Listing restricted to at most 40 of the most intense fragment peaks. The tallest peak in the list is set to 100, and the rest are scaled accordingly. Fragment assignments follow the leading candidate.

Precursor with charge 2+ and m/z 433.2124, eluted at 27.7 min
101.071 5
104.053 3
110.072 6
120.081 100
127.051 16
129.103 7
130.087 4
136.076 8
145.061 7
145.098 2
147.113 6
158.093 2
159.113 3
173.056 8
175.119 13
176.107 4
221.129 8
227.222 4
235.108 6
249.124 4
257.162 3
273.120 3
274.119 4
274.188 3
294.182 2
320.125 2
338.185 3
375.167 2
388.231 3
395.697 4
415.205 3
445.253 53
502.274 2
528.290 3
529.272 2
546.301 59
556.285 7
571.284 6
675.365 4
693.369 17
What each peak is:
mz,ion
175.119,y1
274.188,y2
388.231,y3
445.253,y4
546.301,y5
693.369,y6
173.056,b2
320.125,b3
158.093,y1-NH3
257.162,y2-NH3
528.290,y5-H2O
529.272,y5-NH3
675.365,y6-H2O
338.185,y6-H2O^2
395.697,y7-H2O^2
145.061,a2
221.129,internal FT-CO
249.124,internal FT
273.120,internal TGN
120.081,immonium F
Sequence: GDFTGNVR (prob. 99%)
Elemental formula: C36H56N12O13; Explained intensity: 75%; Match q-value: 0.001; Organism: Danio rerio; Observed mass: 864.410 Da

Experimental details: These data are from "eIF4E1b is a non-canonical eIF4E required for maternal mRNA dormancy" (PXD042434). The sample was sourced from Danio rerio. Proteins were digested with trypsin. Peptide fragmentation: HCD.